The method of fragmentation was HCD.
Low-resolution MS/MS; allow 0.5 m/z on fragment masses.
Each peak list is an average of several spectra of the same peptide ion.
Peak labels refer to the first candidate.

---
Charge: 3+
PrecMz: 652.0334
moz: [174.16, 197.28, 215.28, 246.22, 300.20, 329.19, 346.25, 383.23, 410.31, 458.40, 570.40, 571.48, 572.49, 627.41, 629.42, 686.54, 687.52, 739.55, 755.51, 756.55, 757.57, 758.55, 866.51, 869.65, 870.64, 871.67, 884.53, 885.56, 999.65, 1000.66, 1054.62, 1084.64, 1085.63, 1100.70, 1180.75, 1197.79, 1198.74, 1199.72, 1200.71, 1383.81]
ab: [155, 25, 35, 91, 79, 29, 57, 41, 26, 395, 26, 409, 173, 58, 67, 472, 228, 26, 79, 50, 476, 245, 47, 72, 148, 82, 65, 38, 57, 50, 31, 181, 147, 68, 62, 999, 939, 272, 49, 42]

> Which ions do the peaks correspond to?
246.22 [y2 +AR]; 458.40 [y4 +LV]; 571.48 [y5 +L]; 686.54 [y6 +D]; 757.57 [y7 +A]; 870.64 [y8 +I]; 999.65 [y9 +E]; 1100.70 [y10 +T]; 1197.79 [y11 +P]; 629.42 [b6]; 1084.64 [b10]; 1383.81 [b13 +IAD]; 383.23 [b4-18]; 572.49 [y5+i]; 687.52 [y6+i]; 758.55 [y7+i]; 871.67 [y8+i]; 1085.63 [b10+i]; 1198.74 [y11+i]

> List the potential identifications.
SLEADLKPTEIADLLVAR
Match confidence: secure, 99%

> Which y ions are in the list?
y2, y4, y5, y6, y7, y8, y9, y10 and y11.

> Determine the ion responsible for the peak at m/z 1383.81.
For m/z 1383.81, the assignment is b13: the first 13 residues (SLEADLKPTEIAD), charge 1+.